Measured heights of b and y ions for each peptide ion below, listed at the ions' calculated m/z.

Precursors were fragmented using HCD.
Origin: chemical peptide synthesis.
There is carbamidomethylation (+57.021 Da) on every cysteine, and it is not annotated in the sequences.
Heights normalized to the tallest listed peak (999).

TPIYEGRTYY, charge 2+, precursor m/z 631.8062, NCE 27
182.081	102	y1
199.108	179	b2
312.192	153	b3
345.145	24	y2
409.214	11	b7++
446.192	10	y3
459.738	27	b8++
475.255	49	b4
476.214	9	y7++
532.756	37	y8++
541.269	59	b9++
581.282	420	y9++
602.293	17	y4
604.298	41	b5
659.315	207	y5
788.357	401	y6
817.420	24	b7
918.468	27	b8
951.421	999	y7
1064.505	419	y8
1081.531	49	b9
1161.557	56	y9

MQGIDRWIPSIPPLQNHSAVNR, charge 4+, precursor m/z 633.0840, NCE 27
175.119	21	y1
260.106	62	b2
388.230	12	y3
411.555	100	y11+++
430.212	56	b4
444.213	53	b7++
459.267	12	y4
500.755	28	b8++
510.611	125	y14+++
546.299	29	y5
549.282	17	b9++
568.302	90	y10++
592.798	20	b10++
616.828	999	y11++
673.370	37	y12++
683.358	17	y6
700.708	15	y18+++
701.340	21	b6
716.886	21	y13++
757.410	192	y20+++
765.413	259	y14++
797.401	27	y7
800.096	14	y21+++
887.419	78	b7
925.460	21	y8
1000.503	158	b8
1135.597	55	y10
1135.611	55	y20++
1184.588	15	b10
1232.649	62	y11
1297.672	24	b11

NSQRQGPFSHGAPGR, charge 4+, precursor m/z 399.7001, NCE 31
165.100	73	y3++
175.119	552	y1
202.082	31	b2
232.140	31	y2
297.659	477	y6++
309.159	100	y9+++
329.193	447	y3
341.175	220	y7++
400.230	497	y4
414.709	208	y8++
422.887	59	y12+++
457.252	999	y5
463.236	266	y9++
465.573	86	y13+++
486.242	56	b4
491.746	124	y10++
494.583	191	y14+++
594.311	249	y6
681.343	196	y7
828.411	54	y8

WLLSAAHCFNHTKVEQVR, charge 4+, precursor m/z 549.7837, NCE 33
175.119	314	y1
274.187	132	y2
300.171	239	b2
379.730	56	y6++
402.246	102	y3
430.253	177	y7++
500.287	60	b4
518.925	232	y12+++
531.289	473	y4
542.604	98	y13+++
566.283	294	y14+++
595.293	919	y15+++
629.339	172	y10++
630.357	642	y5
632.988	999	y16+++
670.683	344	y17+++
709.354	684	y11++
758.452	440	y6
777.883	510	y12++
813.402	304	y13++
848.920	245	y14++
859.500	293	y7
892.436	663	y15++
948.979	62	y16++
996.559	47	y8
1257.670	70	y10

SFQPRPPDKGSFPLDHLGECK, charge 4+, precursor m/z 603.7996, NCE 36
147.113	398	y1
235.108	601	b2
307.143	943	y2
363.166	158	b3
372.179	260	y6++
436.186	107	y3
463.230	174	b8++
486.234	118	y8++
493.208	852	y4
518.940	56	b14+++
534.761	848	y9++
599.304	61	b11++
606.292	608	y5
608.295	229	y10++
616.320	83	b5
680.322	137	y12++
684.011	533	y18+++
721.365	174	b13++
726.697	77	y19+++
743.350	632	y6
744.369	306	y13++
777.907	53	b14++
835.420	192	b15++
858.377	507	y7
898.935	127	y16++
925.453	115	b8
971.461	273	y8
1053.524	59	b19++
1068.514	999	y9
1110.569	127	b10
1215.583	64	y10
1359.636	83	y12

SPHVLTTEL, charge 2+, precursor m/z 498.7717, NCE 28
132.102	999	y1
185.092	80	b2
261.145	106	y2
267.655	11	b5++
318.179	16	b6++
322.151	113	b3
362.192	47	y3
368.703	20	b7++
421.219	307	b4
463.240	24	y4
534.303	444	b5
576.324	4	y5
635.351	271	b6
736.399	175	b7
812.451	5	y7
865.441	408	b8

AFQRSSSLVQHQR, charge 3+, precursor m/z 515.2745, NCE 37
175.119	772	y1
219.113	48	b2
220.622	72	y3++
303.178	352	y2
440.236	730	y3
568.295	999	y4
590.305	59	b5
599.326	65	y10++
663.355	197	y11++
667.363	521	y5
677.337	73	b6
736.889	61	y12++
764.369	595	b7
780.448	64	y6
877.453	570	b8
976.521	175	b9

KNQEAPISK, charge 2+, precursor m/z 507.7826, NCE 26
147.113	999	y1
234.145	32	y2
243.145	180	b2
772.420	64	y7
868.452	527	b8
886.463	277	y8

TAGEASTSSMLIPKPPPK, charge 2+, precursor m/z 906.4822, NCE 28
173.092	19	b2
244.166	32	y2
341.218	141	y3
359.156	92	b4
430.193	110	b5
438.271	856	y4
517.225	84	b6
566.366	37	y5
663.419	999	y6
691.889	34	y13++
727.408	80	y14++
776.503	261	y7
820.440	196	y16++
889.587	179	y8
1020.627	131	y9
1036.462	191	b11
1107.659	232	y10
1149.546	206	b12
1194.692	207	y11
1295.739	187	y12
1382.771	212	y13
1453.808	87	y14

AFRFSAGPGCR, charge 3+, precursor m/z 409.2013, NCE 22
175.119	20	y1
219.113	11	b2
245.116	999	y4++
273.626	474	y5++
305.161	33	b5++
309.145	25	y6++
335.150	41	y2
340.679	48	b6++
369.190	74	b7++
375.214	29	b3
392.171	387	y3
417.716	6	b8++
489.224	591	y4
504.246	166	y9++
522.282	17	b4
546.245	350	y5
577.780	150	y10++
609.314	134	b5
617.282	70	y6
680.352	264	b6
704.314	9	y7
737.373	419	b7

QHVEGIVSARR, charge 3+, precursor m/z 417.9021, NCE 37
166.114	8	y2++
175.119	835	y1
201.632	33	y3++
245.148	95	y4++
266.125	68	b2
294.682	188	y5++
331.220	22	y2
351.224	77	y6++
365.193	28	b3
379.735	770	y7++
402.257	67	y3
444.257	834	y8++
489.289	290	y4
493.791	999	y9++
539.294	27	b10++
551.257	16	b5
562.320	51	y10++
588.358	188	y5
701.442	14	y6
758.463	77	y7
887.506	37	y8
986.574	4	y9